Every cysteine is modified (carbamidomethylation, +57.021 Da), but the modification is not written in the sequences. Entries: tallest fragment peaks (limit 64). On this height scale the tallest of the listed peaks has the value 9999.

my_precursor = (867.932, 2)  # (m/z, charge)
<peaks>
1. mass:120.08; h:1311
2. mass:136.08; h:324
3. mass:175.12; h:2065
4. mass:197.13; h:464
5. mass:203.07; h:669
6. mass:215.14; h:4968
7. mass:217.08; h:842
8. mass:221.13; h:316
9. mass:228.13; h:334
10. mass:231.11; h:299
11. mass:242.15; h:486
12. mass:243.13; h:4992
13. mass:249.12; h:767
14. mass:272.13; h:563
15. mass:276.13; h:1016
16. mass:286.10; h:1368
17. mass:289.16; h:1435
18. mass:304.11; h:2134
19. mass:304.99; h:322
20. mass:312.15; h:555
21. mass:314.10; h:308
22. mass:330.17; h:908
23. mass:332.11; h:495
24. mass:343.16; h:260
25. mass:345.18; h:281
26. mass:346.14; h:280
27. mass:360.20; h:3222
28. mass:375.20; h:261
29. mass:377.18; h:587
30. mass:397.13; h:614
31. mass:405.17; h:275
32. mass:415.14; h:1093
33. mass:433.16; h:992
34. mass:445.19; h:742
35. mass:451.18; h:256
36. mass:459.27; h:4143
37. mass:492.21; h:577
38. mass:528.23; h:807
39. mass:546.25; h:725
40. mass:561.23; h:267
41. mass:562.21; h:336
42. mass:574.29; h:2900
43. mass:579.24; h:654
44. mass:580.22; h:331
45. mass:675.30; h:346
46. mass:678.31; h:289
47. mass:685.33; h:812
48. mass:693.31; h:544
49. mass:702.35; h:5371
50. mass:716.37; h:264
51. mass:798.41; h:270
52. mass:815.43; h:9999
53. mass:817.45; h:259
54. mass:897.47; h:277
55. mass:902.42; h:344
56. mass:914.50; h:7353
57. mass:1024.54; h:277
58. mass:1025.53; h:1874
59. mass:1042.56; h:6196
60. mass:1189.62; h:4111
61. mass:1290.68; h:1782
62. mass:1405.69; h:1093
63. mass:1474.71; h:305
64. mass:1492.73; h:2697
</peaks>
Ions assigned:
175.12: y1
289.16: y2
360.20: y3
459.27: y4
574.29: y5
702.35: y6
815.43: y7
914.50: y8
1042.56: y9
1189.62: y10
1290.68: y11
1405.69: y12
1492.73: y13
243.13: b2
330.17: b3
445.19: b4
546.25: b5
693.31: b6
272.13: y2-NH3
685.33: y6-NH3
798.41: y7-NH3
897.47: y8-NH3
1024.54: y9-H2O
1025.53: y9-NH3
1474.71: y13-H2O
312.15: b3-H2O
528.23: b5-H2O
675.30: b6-H2O
902.42: b8-H2O
215.14: a2
203.07: int SD
217.08: int ES
221.13: int TF-CO
228.13: int QV
231.11: int TF-H2O
242.15: int LQ
249.12: int TF
276.13: int FQ
286.10: int SDT-H2O
304.11: int SDT
314.10: int ESD-H2O
332.11: int ESD
375.20: int FQV
377.18: int TFQ
451.18: int SDTF
492.21: int DTFQ
120.08: F immonium
Assignment: LESDTFQVLQDVANR - confident
Calculated mass: 1733.8584 Da; Protein: transketolase (Tktl2, A0A0R4J2A3); Protein positions: 9-23; Neutral mass: 1733.849 Da

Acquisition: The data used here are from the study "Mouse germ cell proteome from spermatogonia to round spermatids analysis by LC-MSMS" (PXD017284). The material is from Mus musculus. Protein cleavage by trypsin. Data were collected with HCD fragmentation on Q Exactive HF.